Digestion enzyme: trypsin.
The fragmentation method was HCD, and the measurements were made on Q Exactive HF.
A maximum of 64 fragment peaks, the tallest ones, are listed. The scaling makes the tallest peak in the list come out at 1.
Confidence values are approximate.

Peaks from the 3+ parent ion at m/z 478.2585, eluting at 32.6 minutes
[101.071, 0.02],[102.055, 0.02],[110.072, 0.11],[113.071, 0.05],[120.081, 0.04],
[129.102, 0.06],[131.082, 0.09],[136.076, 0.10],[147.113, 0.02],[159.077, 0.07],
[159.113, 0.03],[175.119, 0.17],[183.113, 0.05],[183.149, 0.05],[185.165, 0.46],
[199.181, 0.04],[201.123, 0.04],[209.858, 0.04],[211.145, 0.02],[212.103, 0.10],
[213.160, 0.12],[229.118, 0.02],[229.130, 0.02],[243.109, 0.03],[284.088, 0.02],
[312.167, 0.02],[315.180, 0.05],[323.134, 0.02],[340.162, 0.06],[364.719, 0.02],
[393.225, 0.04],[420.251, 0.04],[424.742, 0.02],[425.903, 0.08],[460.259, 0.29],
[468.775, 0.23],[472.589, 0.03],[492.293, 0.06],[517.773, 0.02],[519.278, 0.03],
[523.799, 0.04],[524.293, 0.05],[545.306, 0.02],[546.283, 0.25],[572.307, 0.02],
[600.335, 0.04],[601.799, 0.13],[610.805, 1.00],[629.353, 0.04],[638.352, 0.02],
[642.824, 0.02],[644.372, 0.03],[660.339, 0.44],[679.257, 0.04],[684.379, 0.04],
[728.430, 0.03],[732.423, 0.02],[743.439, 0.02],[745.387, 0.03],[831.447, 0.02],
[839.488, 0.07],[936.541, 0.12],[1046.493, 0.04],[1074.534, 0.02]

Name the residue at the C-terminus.
It is arginine (R).

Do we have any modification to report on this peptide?
No.

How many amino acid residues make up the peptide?
It contains 12 residues.

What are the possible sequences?
1. IVEGDAFQRLER 99%

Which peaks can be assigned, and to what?
imm(Q)	101.07
imm(E)	102.06
imm(F)	120.08
y1	175.12
a2	185.17
internal VE-28	201.12
b2	213.16
internal VE	229.12
y6^2	424.74
y7^2	460.26
y8^2	517.77
y9^2	546.28
y10-18^2	601.80
y10^2	610.81
y11^2	660.34
y5-17	684.38
y6-17	831.45
y9-17	1074.53

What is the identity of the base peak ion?
m/z 610.805 is assigned as y10^2, that is, the last 10 residues (EGDAFQRLER), charge 2+.